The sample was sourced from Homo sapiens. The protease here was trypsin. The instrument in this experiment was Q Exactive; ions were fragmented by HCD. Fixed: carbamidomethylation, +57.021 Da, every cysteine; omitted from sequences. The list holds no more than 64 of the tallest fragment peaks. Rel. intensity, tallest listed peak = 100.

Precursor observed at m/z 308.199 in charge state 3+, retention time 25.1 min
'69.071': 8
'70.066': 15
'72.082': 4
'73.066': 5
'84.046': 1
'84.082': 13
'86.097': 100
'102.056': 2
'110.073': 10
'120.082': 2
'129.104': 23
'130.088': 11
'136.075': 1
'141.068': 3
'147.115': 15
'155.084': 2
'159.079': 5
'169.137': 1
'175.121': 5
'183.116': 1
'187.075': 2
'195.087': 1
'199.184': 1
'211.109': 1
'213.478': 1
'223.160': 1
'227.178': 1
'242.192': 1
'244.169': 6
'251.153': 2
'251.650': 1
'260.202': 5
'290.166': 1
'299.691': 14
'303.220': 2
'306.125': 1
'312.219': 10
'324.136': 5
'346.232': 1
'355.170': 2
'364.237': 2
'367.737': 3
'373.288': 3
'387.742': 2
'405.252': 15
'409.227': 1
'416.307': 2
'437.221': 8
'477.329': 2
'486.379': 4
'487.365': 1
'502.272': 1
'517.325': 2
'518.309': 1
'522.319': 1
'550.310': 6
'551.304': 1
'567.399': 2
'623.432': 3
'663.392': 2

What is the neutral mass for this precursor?
Take the m/z, subtract 1.00728, multiply what remains by 3, and you get 921.575 Da.

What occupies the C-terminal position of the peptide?
That is lysine (K).

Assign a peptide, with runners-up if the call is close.
IGEHLLLK, almost certain

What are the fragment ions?
84.05 Imm-E-H2O, 84.08 Imm-K-NH3, 86.10 Imm-L/I, 102.06 Imm-E, 110.07 Imm-H, 129.10 y1-H2O, 130.09 y1-NH3, 147.12 y1, 159.08 internal-GE-CO, 187.08 internal-GE, 199.18 internal-LL-CO, 223.16 internal-HL-CO, 227.18 internal-LL, 242.19 y2-H2O, 251.15 internal-HL, 260.20 y2, 306.13 internal-GEH-H2O, 312.22 y5++, 324.14 internal-GEH, 364.24 internal-HLL, 367.74 y6-H2O++, 373.29 y3, 405.25 y7++, 409.23 a4, 437.22 b4, 486.38 y4, 550.31 b5, 623.43 y5, 663.39 b6

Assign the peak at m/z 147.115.
The identity of the m/z 147.115 peak is y1: the last residue (K), charge 1+.

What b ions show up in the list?
b4, b5 and b6.

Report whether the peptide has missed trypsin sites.
It has none.